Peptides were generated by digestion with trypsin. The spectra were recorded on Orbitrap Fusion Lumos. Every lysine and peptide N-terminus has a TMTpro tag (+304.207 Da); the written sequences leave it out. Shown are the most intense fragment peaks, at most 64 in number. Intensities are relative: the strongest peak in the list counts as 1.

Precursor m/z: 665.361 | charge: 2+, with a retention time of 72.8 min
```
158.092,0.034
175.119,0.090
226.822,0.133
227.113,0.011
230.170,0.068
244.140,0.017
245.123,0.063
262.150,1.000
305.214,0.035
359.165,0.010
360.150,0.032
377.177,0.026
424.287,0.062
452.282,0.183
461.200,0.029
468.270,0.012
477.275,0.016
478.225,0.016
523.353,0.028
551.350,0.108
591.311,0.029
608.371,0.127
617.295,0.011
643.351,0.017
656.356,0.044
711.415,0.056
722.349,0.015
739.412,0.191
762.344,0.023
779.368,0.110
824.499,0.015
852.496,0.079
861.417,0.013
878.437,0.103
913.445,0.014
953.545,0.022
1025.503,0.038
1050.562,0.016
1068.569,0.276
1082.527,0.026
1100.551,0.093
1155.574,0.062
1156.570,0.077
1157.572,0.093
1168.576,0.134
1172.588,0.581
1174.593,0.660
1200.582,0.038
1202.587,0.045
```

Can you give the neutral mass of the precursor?
1328.707 Da, the result of (m/z minus 1.00728) times 2.

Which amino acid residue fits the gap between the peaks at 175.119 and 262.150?
Difference 87.031, in line with serine (S) (residue mass 87.032).

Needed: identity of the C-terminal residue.
Arginine [R].

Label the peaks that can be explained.
158.092 y1-NH3; 175.119 y1; 244.140 y2-H2O; 245.123 y2-NH3; 262.150 y2; 305.214 tag ion; 359.165 y3-H2O; 360.150 y3-NH3; 377.177 y3; 424.287 a1; 452.282 b1; 461.200 y4-NH3; 478.225 y4; 523.353 a2; 551.350 b2; 591.311 y5; 608.371 b3; 656.356 precursor-H2O 2+; 711.415 a4; 722.349 y6; 739.412 b4; 762.344 y7-NH3; 779.368 y7; 824.499 a5; 852.496 b5; 861.417 y8-NH3; 878.437 y8; 953.545 b6; 1050.562 b7-H2O; 1068.569 b7

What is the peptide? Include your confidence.
- FVGMLTDSR, probability 99%

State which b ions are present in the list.
b1, b2, b3, b4, b5, b6 and b7.

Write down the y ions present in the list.
y1, y2, y3, y4, y5, y6, y7 and y8.

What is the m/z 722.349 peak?
The peak at m/z 722.349 is the ion y6, which here means the last 6 residues (MLTDSR), charge 1+.